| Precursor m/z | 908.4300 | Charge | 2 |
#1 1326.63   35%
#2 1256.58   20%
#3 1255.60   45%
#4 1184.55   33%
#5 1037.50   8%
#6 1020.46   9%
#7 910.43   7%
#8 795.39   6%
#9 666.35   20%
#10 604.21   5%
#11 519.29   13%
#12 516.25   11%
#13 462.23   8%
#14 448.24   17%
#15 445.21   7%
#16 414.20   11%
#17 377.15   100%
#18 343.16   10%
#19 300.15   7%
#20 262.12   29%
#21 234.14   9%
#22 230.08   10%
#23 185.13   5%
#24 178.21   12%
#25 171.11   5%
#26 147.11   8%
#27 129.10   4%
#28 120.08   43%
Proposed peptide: FNDLAAFQNEFADVSK
ID confidence: 99%
Mass error: -1.1 ppm; Matched intensity: 81%; Backbone bonds with an ion: 11 of 15; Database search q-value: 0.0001; Precursor neutral mass: 1814.845 Da; Order not fixed by the main ion series: F1-N2, Q8-N9, F11-A12, D13-V14
What each peak is:
| m/z | ion |
|---|---|
| 120.08 | imm(F) |
| 129.10 | y1-H2O |
| 147.11 | y1 |
| 185.13 | internal LA |
| 230.08 | internal ND |
| 234.14 | y2 |
| 262.12 | b2 |
| 343.16 | internal NDL |
| 377.15 | b3 |
| 414.20 | internal NDLA |
| 448.24 | y4 |
| 666.35 | y6 |
| 795.39 | y7 |
| 1020.46 | y9-NH3 |
| 1037.50 | y9 |
| 1184.55 | y10 |
| 1255.60 | y11 |
| 1326.63 | y12 |

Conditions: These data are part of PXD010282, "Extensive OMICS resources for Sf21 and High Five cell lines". Species in the dataset: Spodoptera frugiperda and Trichoplusia ni. The digestion used trypsin. Fragment m/z values are singly charged equivalents where a charge could be assigned, and as recorded otherwise.